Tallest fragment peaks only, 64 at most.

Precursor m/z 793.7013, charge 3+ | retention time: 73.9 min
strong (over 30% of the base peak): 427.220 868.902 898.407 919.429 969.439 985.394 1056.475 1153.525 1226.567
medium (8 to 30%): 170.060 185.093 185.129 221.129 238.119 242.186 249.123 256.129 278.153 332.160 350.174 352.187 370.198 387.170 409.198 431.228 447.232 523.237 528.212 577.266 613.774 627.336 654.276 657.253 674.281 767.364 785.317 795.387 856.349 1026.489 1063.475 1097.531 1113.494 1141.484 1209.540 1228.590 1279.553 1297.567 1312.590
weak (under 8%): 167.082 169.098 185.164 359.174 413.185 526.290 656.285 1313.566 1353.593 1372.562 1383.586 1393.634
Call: IKPPSMDEQAEPSAMLMNMMK (99%)
Modifications: none; Molecular formula: C99H167N25O32S5; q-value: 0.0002; Source protein: Calcyclin-binding protein (PF3D7_1238100, Q8I542); Organism: Plasmodium falciparum; Measured neutral mass: 2378.082 Da; Residues the ladder does not order: I1-K2, P3-Q9, M20-K21
Fragment assignments:
238.119: internal PSA-H2O
242.186: b2
256.129: internal PSA
278.153: y2
359.174: internal LMN
387.170: internal PSAM
409.198: y3
413.185: internal PPSM
523.237: y4
528.212: internal PPSMD
577.266: y10++
654.276: y5
657.253: internal PPSMDE
767.364: y6
898.407: y7
969.439: y8
1026.489: b9
1056.475: y9
1097.531: b10
1153.525: y10
1209.540: b11-NH3
1226.567: b11
1353.593: y12
1393.634: b13-NH3

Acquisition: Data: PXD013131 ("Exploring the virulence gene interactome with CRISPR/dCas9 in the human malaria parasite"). The material is from Plasmodium falciparum 3D7. Experimental condition: strain: 3D7. enzyme=trypsin. The spectra come from Q Exactive HF-X, and fragmentation was by HCD.